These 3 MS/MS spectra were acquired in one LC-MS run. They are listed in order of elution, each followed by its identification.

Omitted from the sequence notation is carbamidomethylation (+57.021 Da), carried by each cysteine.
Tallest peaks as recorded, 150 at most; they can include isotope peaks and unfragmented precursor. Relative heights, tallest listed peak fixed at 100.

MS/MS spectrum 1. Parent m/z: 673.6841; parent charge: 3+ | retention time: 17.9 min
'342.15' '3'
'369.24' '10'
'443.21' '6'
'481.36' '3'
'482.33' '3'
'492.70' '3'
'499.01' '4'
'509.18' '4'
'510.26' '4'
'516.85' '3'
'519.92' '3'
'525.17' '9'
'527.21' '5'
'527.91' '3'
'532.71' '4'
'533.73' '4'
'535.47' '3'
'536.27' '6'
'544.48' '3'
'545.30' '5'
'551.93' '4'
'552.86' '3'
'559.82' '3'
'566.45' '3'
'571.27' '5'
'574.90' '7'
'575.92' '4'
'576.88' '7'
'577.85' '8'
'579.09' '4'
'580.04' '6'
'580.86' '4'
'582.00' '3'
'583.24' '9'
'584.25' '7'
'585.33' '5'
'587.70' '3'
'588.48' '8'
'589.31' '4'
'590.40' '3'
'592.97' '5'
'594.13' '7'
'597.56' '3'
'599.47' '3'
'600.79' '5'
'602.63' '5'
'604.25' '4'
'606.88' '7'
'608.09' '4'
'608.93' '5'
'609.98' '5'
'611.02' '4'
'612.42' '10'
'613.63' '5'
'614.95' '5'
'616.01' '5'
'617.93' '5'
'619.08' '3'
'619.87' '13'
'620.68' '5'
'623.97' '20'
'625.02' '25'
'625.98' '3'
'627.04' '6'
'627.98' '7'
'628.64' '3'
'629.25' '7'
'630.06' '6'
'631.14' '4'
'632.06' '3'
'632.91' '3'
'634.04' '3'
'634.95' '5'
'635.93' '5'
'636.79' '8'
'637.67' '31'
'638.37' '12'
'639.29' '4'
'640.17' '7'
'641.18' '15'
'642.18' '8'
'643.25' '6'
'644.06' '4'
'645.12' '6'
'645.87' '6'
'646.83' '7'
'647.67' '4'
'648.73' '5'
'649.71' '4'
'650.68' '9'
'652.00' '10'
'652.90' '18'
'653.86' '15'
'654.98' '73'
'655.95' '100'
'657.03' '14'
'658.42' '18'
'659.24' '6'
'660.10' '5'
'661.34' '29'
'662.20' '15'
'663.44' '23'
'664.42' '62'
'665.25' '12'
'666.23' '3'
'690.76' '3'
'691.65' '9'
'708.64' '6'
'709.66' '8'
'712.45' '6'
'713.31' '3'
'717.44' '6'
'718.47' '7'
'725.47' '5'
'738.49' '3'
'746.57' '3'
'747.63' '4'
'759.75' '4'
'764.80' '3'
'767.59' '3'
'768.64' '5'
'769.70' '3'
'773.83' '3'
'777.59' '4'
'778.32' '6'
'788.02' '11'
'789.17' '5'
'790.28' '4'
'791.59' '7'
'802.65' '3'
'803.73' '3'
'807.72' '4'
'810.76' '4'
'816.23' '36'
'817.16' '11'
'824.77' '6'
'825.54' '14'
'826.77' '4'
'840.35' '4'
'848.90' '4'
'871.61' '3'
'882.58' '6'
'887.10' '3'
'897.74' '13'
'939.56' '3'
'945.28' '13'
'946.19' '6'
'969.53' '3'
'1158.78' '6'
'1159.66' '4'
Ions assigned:
- 369.24: y3 +PPR
- 482.33: y4 +L
- 583.24: y5 +T
- 712.45: y6 +E
- 654.98: y11++
- 788.02: y14++ +PPA
- 945.28: y17++ +GEK
- 443.21: b4
- 525.17: b10++
- 816.23: b15-H2O++
- 713.31: y6 isotope
Proposed peptide: KGEKPPAPEDQQETLPPR picked at isotope +2
Match confidence: 0.95
Matched intensity: 15%
Source protein: Negatively light-regulated protein (CHLRE_06g307200v5, A8IMV0)

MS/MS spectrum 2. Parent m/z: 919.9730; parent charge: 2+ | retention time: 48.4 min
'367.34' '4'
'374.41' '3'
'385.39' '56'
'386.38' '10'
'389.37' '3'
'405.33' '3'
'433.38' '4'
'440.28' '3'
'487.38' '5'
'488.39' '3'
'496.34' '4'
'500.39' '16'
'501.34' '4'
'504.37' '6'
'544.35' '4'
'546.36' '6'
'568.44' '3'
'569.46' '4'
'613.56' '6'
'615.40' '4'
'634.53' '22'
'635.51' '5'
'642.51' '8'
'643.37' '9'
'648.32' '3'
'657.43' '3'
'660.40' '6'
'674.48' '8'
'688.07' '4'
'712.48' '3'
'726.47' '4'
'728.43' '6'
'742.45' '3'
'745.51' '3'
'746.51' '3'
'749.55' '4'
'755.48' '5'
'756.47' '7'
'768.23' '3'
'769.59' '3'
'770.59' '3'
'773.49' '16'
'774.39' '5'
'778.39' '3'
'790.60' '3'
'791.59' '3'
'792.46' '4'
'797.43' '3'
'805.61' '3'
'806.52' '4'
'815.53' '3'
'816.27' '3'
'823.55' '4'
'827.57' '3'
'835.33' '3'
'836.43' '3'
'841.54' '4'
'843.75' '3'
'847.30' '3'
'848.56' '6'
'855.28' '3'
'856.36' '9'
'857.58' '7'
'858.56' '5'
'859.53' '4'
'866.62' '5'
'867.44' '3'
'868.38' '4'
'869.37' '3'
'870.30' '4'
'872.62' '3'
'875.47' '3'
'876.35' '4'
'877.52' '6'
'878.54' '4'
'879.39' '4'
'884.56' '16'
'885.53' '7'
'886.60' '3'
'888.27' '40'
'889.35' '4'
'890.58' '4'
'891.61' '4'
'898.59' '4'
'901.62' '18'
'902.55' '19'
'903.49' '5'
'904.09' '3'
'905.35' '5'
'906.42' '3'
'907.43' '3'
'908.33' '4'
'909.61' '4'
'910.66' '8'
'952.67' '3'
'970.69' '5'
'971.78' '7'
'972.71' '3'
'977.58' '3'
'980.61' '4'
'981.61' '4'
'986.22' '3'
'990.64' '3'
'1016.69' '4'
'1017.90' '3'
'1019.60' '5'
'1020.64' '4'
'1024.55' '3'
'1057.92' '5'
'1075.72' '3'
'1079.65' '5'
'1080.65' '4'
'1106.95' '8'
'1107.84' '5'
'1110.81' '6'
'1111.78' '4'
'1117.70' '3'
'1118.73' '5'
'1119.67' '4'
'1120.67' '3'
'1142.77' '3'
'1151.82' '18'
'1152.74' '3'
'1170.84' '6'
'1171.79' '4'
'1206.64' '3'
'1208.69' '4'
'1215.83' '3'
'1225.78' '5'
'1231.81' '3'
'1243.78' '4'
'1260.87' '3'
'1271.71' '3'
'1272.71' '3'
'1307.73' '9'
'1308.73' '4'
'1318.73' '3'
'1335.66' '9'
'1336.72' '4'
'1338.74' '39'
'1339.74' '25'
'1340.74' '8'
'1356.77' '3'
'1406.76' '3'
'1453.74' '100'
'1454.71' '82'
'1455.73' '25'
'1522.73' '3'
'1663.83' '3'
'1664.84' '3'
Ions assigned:
- 500.39: y4
- 615.40: y5 +D
- 728.43: y6 +L
- 884.56: y7 +R
- 1225.78: y10 +EPD
- 742.45: b6
- 1338.74: b11
- 1663.83: b14 +DPL
- 981.61: y8-H2O
- 1079.65: y9-NH3
- 1208.69: y10-NH3
- 1206.64: b10-NH3
- 385.39: y3 or b3
- 1453.74: y12 or b12
- 501.34: y4 isotope
- 885.53: y7 isotope
- 1080.65: y9-NH3 isotope
- 1339.74: b11 isotope
- 1664.84: b14 isotope
Proposed peptide: VVWVEEPDRLDDPLR picked at isotope +1
Match confidence: 0.99
Matched intensity: 29%
Source protein: Uncharacterized protein (CHLRE_04g217750v5, A0A2K3DTD7)

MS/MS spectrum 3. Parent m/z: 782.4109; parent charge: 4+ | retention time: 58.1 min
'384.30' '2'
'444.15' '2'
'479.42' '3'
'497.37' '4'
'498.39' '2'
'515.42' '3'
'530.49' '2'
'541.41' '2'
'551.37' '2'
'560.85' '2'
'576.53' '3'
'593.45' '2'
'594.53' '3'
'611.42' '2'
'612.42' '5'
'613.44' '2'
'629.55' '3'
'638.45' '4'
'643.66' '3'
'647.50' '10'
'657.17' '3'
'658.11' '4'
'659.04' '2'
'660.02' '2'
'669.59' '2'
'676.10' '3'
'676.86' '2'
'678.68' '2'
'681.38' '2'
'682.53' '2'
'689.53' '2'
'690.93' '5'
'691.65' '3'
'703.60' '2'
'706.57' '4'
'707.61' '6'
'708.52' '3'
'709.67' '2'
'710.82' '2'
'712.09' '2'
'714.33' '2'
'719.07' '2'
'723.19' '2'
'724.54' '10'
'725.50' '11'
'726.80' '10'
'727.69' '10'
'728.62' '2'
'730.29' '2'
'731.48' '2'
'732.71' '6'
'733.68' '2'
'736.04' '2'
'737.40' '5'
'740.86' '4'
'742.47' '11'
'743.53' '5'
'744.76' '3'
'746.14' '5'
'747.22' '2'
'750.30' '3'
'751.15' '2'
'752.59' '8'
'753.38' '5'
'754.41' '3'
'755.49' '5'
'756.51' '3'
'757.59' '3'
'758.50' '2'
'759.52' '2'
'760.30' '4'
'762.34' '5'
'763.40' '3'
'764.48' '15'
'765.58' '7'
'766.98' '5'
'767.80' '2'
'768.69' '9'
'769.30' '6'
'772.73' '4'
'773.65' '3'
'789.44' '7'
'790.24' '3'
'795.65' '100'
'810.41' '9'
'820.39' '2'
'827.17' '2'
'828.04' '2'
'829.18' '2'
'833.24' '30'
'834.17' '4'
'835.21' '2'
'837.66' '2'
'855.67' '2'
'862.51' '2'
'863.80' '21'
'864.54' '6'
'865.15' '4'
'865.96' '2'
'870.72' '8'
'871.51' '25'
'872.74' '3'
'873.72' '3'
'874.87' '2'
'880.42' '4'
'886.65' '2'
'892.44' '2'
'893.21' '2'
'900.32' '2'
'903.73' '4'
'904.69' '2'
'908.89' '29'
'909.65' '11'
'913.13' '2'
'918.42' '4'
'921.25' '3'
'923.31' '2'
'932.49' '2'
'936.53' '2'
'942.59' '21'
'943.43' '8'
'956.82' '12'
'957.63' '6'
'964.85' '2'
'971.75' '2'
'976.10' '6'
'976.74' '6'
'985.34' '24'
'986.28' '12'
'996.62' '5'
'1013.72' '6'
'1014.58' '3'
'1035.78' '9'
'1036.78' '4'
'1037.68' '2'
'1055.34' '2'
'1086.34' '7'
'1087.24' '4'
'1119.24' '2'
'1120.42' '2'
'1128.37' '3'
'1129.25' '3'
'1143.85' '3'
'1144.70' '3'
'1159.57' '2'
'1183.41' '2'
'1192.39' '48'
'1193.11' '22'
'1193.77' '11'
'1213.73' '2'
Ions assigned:
- 942.59: y9
- 726.80: y13++
- 863.80: y15++ +CL
- 956.82: y16++ +W
- 985.34: y17++ +G
- 1035.78: y18++ +T
- 1192.39: y21++ +PDT
- 833.24: y22+++ +I
- 908.89: y24+++ +LN
- 515.42: b6
- 742.47: b8 +NI
- 725.50: b8-NH3
- 724.54: y19+++ or b8-H2O
- 743.53: b8 isotope
- 943.43: y9 isotope
Proposed peptide: AGATTLNIPDTTGWCLPHEFGELIAAIKK picked at isotope +2
Match confidence: 0.99
Matched intensity: 29%
Source protein: 2-isopropylmalate synthase (CHLRE_06g258733v5, A0A2K3DMI3)

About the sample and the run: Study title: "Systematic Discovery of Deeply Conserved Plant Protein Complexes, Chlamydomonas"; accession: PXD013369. In terms of species, the sample is from Chlamydomonas reinhardtii. The digestion used trypsin. Precursors were fragmented using CID. The fragment scans are low resolution (about ±0.5 m/z).